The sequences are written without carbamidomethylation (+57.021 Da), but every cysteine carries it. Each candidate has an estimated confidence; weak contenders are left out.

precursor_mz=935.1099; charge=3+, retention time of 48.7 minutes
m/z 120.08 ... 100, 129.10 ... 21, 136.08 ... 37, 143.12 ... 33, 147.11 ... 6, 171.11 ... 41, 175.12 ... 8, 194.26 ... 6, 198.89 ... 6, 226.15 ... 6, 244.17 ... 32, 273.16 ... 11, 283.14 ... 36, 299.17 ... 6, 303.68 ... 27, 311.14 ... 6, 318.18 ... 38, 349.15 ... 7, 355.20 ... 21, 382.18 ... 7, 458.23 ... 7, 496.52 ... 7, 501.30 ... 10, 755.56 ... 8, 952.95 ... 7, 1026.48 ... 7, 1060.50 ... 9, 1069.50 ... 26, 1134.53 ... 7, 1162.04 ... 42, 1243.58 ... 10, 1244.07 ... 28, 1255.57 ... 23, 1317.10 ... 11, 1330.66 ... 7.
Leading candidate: VAFYGQSFFEEEDGKEYIYKEPK
Chance of being right: 90%
Elemental formula: C132H183N27O41
Calculated mass: 2802.3065 Da
Precursor mass error: +0.5 ppm
Backbone bonds with an ion: 7 of 22
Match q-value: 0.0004
Protein match: Dedicator of cytokinesis protein 11 (DOCK11, Q5JSL3)
Protein's organism: Homo sapiens
Stretches of unproven order: V1-A2, G5-Q6, S7-Y19, K20-E21
Identified fragments: imm. F at 120.08, y1-H2O at 129.10, imm. Y at 136.08, a2 at 143.12, y1 at 147.11, b2 at 171.11, y2-H2O at 226.15, y2 at 244.17, int. FY-CO at 283.14, int. FY at 311.14, b3 at 318.18, int. YGQ at 349.15, y3-H2O at 355.20, int. AFY at 382.18, y4 at 501.30, y17-H2O++ at 1060.50, y17++ at 1069.50, y19++ at 1162.04, y20++ at 1243.58, y20++ isotope at 1244.07, y21++ at 1317.10

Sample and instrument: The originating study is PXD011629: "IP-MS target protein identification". Peptides were generated by digestion with trypsin. Tandem mass spectra were obtained by HCD.